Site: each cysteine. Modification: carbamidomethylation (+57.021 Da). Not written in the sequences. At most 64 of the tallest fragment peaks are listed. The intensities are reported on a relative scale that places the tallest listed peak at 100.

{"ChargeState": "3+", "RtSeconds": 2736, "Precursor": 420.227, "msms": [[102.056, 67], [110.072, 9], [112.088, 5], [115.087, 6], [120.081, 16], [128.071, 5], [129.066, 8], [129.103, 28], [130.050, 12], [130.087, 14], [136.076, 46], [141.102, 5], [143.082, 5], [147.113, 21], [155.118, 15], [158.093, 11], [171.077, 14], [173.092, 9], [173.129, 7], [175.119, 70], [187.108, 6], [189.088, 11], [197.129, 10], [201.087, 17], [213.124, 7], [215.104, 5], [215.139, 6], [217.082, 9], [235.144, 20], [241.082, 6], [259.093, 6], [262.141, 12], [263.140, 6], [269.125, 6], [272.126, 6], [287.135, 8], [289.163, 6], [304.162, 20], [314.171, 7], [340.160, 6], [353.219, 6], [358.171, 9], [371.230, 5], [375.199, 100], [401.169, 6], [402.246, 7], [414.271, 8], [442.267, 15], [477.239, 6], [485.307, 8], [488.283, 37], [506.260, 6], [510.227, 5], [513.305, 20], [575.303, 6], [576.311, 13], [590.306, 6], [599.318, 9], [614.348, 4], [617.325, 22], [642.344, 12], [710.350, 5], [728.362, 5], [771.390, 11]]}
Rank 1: KIEAAEEIAER [0.99]
PTMs: none
Molecular formula: C53H91N15O20
Monoisotopic mass: 1257.6565 Da
Backbone bonds with an ion: 8 of 10
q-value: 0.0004
From protein: Mitochondrial prohibitin complex protein 1 (phb-1, Q9BKU4)
Protein positions: 243-253
Observed mass: 1257.659 Da
Order not shown by the fragments: K1-E3
Marked peaks: 175.119 (y1), 304.162 (y2), 375.199 (y3), 488.283 (y4), 617.325 (y5), 371.230 (b3), 442.267 (b4), 513.305 (b5), 642.344 (b6), 771.390 (b7), 158.093 (y1-NH3), 287.135 (y2-NH3), 358.171 (y3-NH3), 599.318 (y5-H2O), 728.362 (y6-H2O), 353.219 (b3-H2O), 213.124 (b4-NH3(2+)), 414.271 (a4), 485.307 (a5), 614.348 (a6), 115.087 (internal AA-CO), 143.082 (internal AA), 173.092 (internal EA-CO), 201.087 (internal EA), 241.082 (internal EE-H2O), 259.093 (internal EE), 272.126 (internal EAA), 314.171 (internal IEA), 401.169 (internal EAAE), 102.056 (imm. E), 112.088 (imm. R-NH3)

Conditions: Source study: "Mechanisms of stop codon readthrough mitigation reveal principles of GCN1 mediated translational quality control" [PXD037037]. The study's record names Caenorhabditis elegans and Homo sapiens. Protein digestion was performed with trypsin. Fragmentation was carried out by HCD, with Q Exactive HF as the instrument.